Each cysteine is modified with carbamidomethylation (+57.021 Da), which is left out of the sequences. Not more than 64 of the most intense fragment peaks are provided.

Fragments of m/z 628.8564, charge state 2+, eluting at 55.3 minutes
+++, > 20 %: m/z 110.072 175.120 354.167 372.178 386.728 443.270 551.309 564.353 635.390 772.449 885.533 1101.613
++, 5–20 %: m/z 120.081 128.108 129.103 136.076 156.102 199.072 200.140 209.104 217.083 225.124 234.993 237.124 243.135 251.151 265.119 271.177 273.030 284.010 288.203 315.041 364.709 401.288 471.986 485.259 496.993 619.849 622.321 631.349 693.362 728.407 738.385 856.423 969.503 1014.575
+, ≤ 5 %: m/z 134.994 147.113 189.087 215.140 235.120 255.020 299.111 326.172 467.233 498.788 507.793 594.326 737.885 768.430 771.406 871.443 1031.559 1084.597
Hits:
#1 [Acetyl]-LSELHAYILR, probability 99%
Molecular formula: C58H93N15O16; Calculated monoisotopic mass: 1255.6925 Da; Precursor error: +4.6 ppm; Bond coverage: 9 of 9; Protein match: Hemoglobin subunit zeta (HBZ, P02008); Protein positions: 84-93; Organism: Homo sapiens
Labelled peaks: 110.072 imm(H), 128.108 a1, 136.076 imm(Y), 156.102 b1, 175.120 y1, 189.087 SE-CO internal, 199.072 SE-H2O internal, 209.104 HA internal, 215.140 a2, 217.083 SE internal, 225.124 b2-H2O, 243.135 b2, 251.151 LH internal, 271.177 y2-NH3, 288.203 y2, 354.167 b3-H2O, 372.178 b3, 386.728 y6^2, 401.288 y3, 443.270 y7^2, 485.259 b4, 498.788 y8-H2O^2, 507.793 y8^2, 551.309 y9^2, 564.353 y4, 594.326 a5, 619.849 prec-H2O^2, 622.321 b5, 635.390 y5, 693.362 b6, 772.449 y6, 856.423 b7, 885.533 y7, 969.503 b8, 1014.575 y8, 1101.613 y9

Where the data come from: The sample originates from Homo sapiens. Proteins were digested with trypsin. Fragmentation | HCD.